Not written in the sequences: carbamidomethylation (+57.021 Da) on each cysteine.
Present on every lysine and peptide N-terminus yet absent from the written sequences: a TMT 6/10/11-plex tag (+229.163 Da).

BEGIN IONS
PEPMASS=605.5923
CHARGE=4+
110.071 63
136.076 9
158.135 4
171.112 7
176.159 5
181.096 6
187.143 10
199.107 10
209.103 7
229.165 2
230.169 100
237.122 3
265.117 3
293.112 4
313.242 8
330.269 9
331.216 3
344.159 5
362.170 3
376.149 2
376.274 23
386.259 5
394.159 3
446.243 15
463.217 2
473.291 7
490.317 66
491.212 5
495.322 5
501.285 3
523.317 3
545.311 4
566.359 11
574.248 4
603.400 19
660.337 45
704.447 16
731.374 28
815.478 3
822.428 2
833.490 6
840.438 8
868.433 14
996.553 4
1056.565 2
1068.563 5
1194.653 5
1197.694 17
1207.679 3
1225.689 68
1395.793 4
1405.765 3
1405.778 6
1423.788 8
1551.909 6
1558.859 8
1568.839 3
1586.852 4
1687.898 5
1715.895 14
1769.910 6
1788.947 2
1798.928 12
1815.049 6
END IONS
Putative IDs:
1) TDVDAHKPTYETINK (99%)
Monoisotopic mass: 2418.3363 Da; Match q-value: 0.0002; Neutral mass: 2418.340 Da
Peaks accounted for: 110.071: imm. H; 136.076: imm. Y; 171.112: internal PT-CO; 181.096: internal PT-H2O; 199.107: internal PT; 209.103: internal AH; 230.169: whole tag; 237.122: internal TY-CO; 265.117: internal TY; 293.112: internal YE; 331.216: b1+; 344.159: internal PTY-H2O; 362.170: internal PTY; 376.149: internal TYE-H2O; 376.274: y1+; 394.159: internal TYE; 446.243: b2+; 473.291: y2-NH3+; 490.317: y2+; 491.212: internal PTYE; 495.322: internal HK; 545.311: b3+; 566.359: internal AHK; 603.400: y3+; 660.337: b4+; 704.447: y4+; 731.374: b5+; 815.478: y5-H2O+; 833.490: y5+; 840.438: a6+; 868.433: b6+; 996.553: y6+; 1194.653: y8+; 1197.694: a7+; 1207.679: b7-H2O+; 1225.689: b7+; 1395.793: a9+; 1405.778: b9-H2O+; 1423.788: b9+; 1551.909: y9+; 1558.859: a10+; 1568.839: b10-H2O+; 1586.852: b10+; 1687.898: a11+; 1715.895: b11+; 1798.928: b12-H2O+

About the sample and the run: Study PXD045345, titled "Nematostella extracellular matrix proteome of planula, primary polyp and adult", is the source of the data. The sample is from Nematostella vectensis. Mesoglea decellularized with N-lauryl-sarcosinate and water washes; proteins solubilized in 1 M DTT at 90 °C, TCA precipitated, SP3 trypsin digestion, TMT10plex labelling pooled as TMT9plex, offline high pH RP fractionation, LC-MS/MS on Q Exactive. Recorded for this sample: material: decellularized mesoglea (extracellular matrix). Cleavage enzyme: trypsin. Acquisition instrument: Q Exactive.